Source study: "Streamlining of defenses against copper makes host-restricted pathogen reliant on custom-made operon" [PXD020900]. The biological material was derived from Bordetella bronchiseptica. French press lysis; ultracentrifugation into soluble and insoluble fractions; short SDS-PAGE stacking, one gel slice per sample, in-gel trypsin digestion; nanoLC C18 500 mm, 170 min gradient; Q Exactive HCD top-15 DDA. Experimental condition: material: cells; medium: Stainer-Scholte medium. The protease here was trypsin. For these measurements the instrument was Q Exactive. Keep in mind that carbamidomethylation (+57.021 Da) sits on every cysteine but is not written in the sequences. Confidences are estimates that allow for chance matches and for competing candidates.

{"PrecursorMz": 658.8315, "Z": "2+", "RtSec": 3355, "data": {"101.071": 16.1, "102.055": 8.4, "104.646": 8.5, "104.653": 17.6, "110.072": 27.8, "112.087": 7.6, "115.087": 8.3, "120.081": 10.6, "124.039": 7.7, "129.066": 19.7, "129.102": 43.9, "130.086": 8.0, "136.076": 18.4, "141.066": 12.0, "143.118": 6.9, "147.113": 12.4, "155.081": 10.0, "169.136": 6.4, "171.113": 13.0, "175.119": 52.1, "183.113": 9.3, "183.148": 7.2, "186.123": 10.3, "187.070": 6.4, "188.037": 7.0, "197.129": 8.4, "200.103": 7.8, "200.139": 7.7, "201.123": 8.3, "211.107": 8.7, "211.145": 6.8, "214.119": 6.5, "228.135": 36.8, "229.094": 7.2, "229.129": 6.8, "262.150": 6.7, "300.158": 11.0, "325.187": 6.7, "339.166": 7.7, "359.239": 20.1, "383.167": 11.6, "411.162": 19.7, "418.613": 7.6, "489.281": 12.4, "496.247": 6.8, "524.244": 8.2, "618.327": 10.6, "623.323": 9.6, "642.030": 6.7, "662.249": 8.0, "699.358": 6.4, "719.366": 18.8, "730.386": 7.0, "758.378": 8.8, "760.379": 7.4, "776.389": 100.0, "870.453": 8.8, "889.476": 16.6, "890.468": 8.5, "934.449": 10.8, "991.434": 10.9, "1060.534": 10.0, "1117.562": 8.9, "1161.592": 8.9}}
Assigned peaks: a2 (101.071), immonium E (102.055), immonium R-NH3 (112.087), b2 (129.066), y1 (175.119), b3 (200.103), GGN internal (229.094), y2 (262.150), b6-NH3 (411.162), y4 (489.281), b7-NH3 (524.244), y5 (618.327), y13++ (623.323), y6 (719.366), y7-H2O (758.378), y7 (776.389), y8 (889.476), y10 (1060.534), y11 (1117.562)
Best hit: AGAGGNIGTEQVSR (confidence 0.99)
Precursor mass error: +0.3 ppm; Intensity explained: 41%; Cleavages seen: 11 of 13; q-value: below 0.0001; Protein match: Tripartite tricarboxylate transporter family receptor (L490_3431, A0ABR4RFF8); Protein positions: 71-84; Organism: Bordetella bronchiseptica; Observed mass: 1315.648 Da